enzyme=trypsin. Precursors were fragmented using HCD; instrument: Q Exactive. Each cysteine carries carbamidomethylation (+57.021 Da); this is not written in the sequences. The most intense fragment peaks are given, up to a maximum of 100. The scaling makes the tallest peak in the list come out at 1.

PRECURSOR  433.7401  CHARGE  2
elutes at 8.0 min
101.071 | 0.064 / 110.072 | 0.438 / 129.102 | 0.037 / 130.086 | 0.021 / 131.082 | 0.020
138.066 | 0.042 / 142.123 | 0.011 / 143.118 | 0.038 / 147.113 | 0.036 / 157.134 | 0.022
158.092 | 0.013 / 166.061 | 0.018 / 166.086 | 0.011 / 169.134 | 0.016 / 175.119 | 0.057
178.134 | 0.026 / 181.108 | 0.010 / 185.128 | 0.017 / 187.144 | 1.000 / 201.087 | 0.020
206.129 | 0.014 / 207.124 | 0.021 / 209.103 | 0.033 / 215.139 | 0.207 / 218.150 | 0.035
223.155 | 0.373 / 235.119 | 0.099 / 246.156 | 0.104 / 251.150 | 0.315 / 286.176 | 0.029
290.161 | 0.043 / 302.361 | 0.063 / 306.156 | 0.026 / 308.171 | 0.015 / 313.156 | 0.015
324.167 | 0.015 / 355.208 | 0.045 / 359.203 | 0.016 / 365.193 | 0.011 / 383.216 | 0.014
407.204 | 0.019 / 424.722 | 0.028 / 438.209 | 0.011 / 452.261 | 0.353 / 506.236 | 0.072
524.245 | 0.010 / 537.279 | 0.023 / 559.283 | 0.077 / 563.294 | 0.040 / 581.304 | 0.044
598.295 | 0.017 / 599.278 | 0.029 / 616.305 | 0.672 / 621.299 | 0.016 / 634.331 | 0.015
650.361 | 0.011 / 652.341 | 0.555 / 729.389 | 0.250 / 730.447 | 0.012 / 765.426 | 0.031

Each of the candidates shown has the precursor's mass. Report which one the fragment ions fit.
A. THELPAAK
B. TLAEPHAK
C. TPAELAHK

B fits best. b and y ions matched: 4 for A, 10 for B and 4 for C.

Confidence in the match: confident, 99%
Matched peaks: 187.144 (a2+), 652.341 (y6+), 110.072 (H immonium), 452.261 (y4+), 215.139 (b2+), 235.119 (internal-PH), 355.208 (y3+), 581.304 (y5+), 563.294 (y5-H2O+), 129.102 (y1-H2O+), 147.113 (y1+), 218.150 (y2+), 209.103 (internal-HA), 765.426 (y7+), 286.176 (b3+), 306.156 (internal-PHA), 157.134 (internal-LA-CO), 130.086 (y1-NH3+), 207.124 (internal-PH-CO), 201.087 (internal-AE), 185.128 (internal-LA), 634.331 (y6-H2O+), 383.216 (y7++), 181.108 (internal-HA-CO)
Looks chimeric with: HLGPSEAR, 2+, precursor 433.73. Ions: 175.119 (y1+), 246.156 (y2+), 251.150 (b2+), 308.171 (b3+), 559.283 (y5+), 616.305 (y6+), 621.299 (b6+), 729.389 (y7+)